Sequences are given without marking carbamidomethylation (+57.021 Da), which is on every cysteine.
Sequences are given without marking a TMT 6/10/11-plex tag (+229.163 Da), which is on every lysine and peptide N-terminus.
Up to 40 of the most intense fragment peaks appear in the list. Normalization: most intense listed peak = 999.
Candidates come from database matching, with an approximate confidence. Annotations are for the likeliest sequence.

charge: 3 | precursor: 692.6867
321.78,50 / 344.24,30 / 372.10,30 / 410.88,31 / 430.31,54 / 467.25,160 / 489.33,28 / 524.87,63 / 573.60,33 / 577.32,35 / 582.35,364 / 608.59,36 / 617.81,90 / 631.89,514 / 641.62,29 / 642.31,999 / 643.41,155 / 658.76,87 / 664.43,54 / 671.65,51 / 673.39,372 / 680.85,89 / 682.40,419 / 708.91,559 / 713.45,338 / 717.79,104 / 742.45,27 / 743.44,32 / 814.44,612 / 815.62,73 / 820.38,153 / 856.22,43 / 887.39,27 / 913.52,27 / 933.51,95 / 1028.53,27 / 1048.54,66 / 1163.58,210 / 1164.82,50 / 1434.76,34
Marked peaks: y5 (642.31) | y5^2 (321.78) | y6 +A (713.45) | y7 +T (814.44) | y8 +V (913.52) | y9 +D (1028.53) | b2 +AE (430.31) | b3 +F (577.32) | b5 +DQ (820.38) | b6 +L (933.51) | b6^2 (467.25) | b7 +D (1048.54) | b7^2 (524.87) | b8 +D (1163.58) | b8^2 (582.35) | b9^2 +V (631.89) | b10^2 +T (682.40) | b11 +A (1434.76) | b11^2 (717.79) | b14^2 +PEI (887.39) | b10-H2O^2 (673.39) | b11-H2O^2 (708.91) | a4 (664.43) | y5+i (643.41) | y7+i (815.62)
Likeliest peptide: AEFDQLDDVTAPEIQR (prob. 99%)
Modified residues: only the fixed ones
Elemental formula: C87[13C]4H143N22[15N]O32
Calculated monoisotopic mass: 2075.0374 Da
Matched intensity: 89%
Source protein: ATP-dependent RNA helicase TDRD9 (PAPYR_10848, A0ABQ8U524)
Species: Paratrimastix pyriformis
Observed mass: 2075.038 Da
Residues the ladder does not order: A1-E2, D4-Q5, P12-I14, Q15-R16

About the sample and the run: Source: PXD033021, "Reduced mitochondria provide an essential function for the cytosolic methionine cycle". Organism(s): Paratrimastix pyriformis. The digesting enzyme was trypsin. Fragmentation by CID; spectra measured on Orbitrap Fusion. Fragment tolerance: 0.5 m/z.